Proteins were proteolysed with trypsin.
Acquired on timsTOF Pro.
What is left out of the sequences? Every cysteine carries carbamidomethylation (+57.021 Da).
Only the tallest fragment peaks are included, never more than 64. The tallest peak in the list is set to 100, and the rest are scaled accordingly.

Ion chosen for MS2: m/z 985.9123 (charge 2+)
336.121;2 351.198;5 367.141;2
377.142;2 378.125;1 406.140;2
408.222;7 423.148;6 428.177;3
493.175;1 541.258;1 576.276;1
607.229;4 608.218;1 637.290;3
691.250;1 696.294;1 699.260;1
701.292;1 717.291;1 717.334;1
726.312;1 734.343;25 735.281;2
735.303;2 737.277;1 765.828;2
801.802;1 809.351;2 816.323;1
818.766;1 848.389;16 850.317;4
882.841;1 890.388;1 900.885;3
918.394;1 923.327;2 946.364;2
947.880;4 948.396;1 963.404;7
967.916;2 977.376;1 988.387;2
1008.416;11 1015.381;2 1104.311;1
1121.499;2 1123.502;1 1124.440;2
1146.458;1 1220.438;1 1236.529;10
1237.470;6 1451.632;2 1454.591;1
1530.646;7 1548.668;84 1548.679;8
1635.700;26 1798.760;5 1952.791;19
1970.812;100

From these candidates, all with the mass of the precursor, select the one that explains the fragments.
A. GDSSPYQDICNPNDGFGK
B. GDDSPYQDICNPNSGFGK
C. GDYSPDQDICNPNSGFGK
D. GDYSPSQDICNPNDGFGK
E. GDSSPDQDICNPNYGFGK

D: GDYSPSQDICNPNDGFGK.

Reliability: 0.99
Fragment assignments: precursor+ (1970.812), y(15)+ (1635.700), y(7)+ (734.343), y(8)+ (848.389), y(9)+ (1008.416), y(11)+ (1236.529), y(14)+ (1548.679), b(9)+ (963.404), y(4)+ (408.222), y(14)-H2O+ (1530.646), b(11)+ (1237.470), b(4)+ (423.148), y(16)+ (1798.760), y(3)+ (351.198), b(8)+ (850.317), b(6)+ (607.229), int. PSQD (428.177), y(6)+ (637.290), y(14)-H2O++ (765.828), y(13)+ (1451.632), y(10)+ (1121.499), b(3)+ (336.121), b(7)+ (735.303), b(9)-NH3+ (946.364), int. DGFG (377.142), y(15)-H2O++ (809.351), b(11)-NH3+ (1220.438), y(17)-H2O++ (948.396), int. PSQDI (541.258), b(7)-H2O+ (717.291), y(13)++ (726.312), int. PSQDIC (701.292)